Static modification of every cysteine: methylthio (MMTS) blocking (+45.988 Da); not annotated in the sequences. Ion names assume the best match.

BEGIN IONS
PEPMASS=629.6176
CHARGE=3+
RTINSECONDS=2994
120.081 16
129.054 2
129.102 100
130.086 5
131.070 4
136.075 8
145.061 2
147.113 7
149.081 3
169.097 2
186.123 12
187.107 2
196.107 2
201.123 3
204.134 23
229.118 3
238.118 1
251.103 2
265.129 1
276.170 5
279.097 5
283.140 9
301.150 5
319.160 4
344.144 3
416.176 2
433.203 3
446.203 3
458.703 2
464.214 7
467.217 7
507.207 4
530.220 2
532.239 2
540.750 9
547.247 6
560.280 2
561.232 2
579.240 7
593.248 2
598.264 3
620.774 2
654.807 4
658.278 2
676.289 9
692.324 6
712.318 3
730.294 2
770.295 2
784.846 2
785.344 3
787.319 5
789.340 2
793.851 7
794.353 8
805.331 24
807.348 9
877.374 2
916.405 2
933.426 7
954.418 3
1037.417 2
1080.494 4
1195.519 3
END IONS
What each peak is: 147.113 y(1) +K; 204.134 y(2) +G; 319.160 y(3) +D; 433.203 y(4) +N; 547.247 y(5) +N; 676.289 y(6) +E; 805.331 y(7) +E; 933.426 y(8) +K; 467.217 y(8)++; 1080.494 y(9) +F; 540.750 y(9)++; 1195.519 y(10) +D; 598.264 y(10)++; 654.807 y(11)++ +L; 712.318 y(12)++ +D; 793.851 y(13)++ +Y; 301.150 b(3) +DGK; 464.214 b(4) +Y; 579.240 b(5) +D; 692.324 b(6) +L; 807.348 b(7) +D; 954.418 b(8) +F; 784.846 b(13)++; 129.102 y(1)-H2O; 130.086 y(1)-NH3; 186.123 y(2)-H2O; 187.107 y(2)-NH3; 416.176 y(4)-NH3; 530.220 y(5)-NH3; 658.278 y(6)-H2O; 787.319 y(7)-H2O; 916.405 y(8)-NH3; 458.703 y(8)-NH3++; 532.239 y(9)-NH3++; 785.344 y(13)-NH3++; 283.140 b(3)-H2O; 446.203 b(4)-H2O; 561.232 b(5)-H2O; 789.340 b(7)-H2O; 145.061 a(2); 201.123 DL-CO internal; 229.118 DL internal; 251.103 YD-CO internal; 276.170 FK internal; 279.097 YD internal; 344.144 DLD internal; 507.207 YDLD internal; 120.081 immonium F; 136.075 immonium Y; 794.353 y(13)++ iso1
Putative peptide: DGKYDLDFKEENNDGK, very strong
Molecular formula: C80H119N21O32 | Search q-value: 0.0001 | Source protein: phosphopyruvate hydratase (AXG93_2839s1230, A0A176VEL9) | Residues: 302-317 | Protein's organism: Marchantia polymorpha

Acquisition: Sample species: Marchantia polymorpha. Cleaved with trypsin. The instrument in this experiment was Orbitrap Exploris 480; ions were fragmented by HCD.